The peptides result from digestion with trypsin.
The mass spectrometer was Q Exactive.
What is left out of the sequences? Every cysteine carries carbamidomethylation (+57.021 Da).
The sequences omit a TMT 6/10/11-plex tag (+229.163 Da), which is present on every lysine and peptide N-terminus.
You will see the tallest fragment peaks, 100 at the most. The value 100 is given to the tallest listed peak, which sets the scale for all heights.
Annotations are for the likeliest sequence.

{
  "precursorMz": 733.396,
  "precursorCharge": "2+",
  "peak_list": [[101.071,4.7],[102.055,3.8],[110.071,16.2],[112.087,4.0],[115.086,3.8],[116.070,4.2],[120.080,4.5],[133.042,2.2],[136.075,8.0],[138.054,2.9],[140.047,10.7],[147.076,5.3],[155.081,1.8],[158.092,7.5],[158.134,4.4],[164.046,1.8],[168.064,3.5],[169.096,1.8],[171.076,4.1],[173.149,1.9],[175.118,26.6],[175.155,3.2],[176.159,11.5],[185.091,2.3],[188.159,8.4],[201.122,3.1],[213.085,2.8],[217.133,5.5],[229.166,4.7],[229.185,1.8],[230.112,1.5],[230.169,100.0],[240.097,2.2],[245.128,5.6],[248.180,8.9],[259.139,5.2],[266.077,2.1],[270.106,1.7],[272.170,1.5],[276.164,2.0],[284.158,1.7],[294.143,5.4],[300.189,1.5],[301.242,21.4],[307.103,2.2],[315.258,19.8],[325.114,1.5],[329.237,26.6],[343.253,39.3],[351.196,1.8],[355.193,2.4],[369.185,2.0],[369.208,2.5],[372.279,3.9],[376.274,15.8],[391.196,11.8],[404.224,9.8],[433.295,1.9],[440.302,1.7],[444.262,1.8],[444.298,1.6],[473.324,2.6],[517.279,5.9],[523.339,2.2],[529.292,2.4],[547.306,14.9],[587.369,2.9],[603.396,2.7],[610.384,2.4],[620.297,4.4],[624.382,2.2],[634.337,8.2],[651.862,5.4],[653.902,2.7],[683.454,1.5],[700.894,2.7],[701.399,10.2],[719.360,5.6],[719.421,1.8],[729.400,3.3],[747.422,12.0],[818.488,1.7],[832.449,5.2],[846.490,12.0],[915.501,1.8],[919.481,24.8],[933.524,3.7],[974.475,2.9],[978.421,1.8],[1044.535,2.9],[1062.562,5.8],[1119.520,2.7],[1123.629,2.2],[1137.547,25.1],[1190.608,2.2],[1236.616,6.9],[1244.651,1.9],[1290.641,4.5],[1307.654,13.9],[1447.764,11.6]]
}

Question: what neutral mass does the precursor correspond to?
1464.777 Da [(m/z − 1.00728) × 2].

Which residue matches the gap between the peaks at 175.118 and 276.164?
The gap is 101.046, which matches threonine (T), residue mass 101.048.

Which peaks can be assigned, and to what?
101.071 -> Imm-Q, 102.055 -> Imm-E, 112.087 -> Imm-R-NH3, 158.092 -> y1-NH3, 175.118 -> y1, 230.169 -> whole tag, 259.139 -> y2-NH3, 276.164 -> y2, 300.189 -> int(SLV), 301.242 -> a1, 329.237 -> b1, 404.224 -> y3, 529.292 -> b2-H2O, 547.306 -> b2, 620.297 -> y5, 634.337 -> b3, 719.360 -> y6, 747.422 -> b4, 818.488 -> a5, 832.449 -> y7, 846.490 -> b5, 915.501 -> b6-H2O, 919.481 -> y8, 933.524 -> b6, 1062.562 -> b7, 1137.547 -> y9

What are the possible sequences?
- VW[Dioxidation]SLVSEQTR (prob. 0.90)